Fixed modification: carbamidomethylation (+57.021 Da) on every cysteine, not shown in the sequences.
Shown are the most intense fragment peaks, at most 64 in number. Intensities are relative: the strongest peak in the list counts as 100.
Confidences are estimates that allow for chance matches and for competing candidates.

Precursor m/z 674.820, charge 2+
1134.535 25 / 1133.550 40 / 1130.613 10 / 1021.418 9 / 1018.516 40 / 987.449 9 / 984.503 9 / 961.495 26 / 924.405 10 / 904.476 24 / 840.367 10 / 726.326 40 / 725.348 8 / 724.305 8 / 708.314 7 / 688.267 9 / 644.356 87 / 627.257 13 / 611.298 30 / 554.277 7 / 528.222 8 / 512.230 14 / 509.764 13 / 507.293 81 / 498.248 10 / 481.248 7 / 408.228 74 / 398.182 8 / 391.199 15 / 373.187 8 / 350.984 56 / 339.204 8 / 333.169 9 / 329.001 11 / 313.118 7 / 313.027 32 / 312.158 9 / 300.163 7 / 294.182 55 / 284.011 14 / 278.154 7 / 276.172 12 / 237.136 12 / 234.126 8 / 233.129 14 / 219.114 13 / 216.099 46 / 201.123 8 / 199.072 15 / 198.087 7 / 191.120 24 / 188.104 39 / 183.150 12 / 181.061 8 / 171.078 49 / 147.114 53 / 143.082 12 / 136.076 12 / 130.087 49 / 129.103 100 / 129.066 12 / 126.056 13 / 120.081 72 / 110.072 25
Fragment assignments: y1-H2O+ = 129.10 | y5+ = 644.36 | y4+ = 507.29 | y3+ = 408.23 | imm F = 120.08 | y2+ = 294.18 | y1+ = 147.11 | y1-NH3+ = 130.09 | b2+ = 216.10 | y10+ = 1133.55 | y9+ = 1018.52 | a2+ = 188.10 | PYHVN internal = 611.30 | y8+ = 961.50 | imm H = 110.07 | y7+ = 904.48 | b2-NH3+ = 199.07 | y3-NH3+ = 391.20 | y9++ = 509.76 | y2-H2O+ = 276.17 | HV internal = 237.14 | imm Y = 136.08 | b9-NH3+ = 924.41 | HVNF internal = 498.25 | b7-NH3+ = 688.27 | PYH internal = 398.18 | b3-H2O+ = 313.12 | y8++ = 481.25 | b2-H2O+ = 198.09
ID: NTN[Deamidated]GGPYHVNFK
Confidence: 0.99
Chemical formula: C60H85N17O19 | Protein match: GTPase IMAP family member 8 (GIMAP8, Q8ND71) | Taxon: Homo sapiens | Neutral mass: 1347.625 Da

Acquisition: Species of origin: Homo sapiens. Dissociation method: HCD.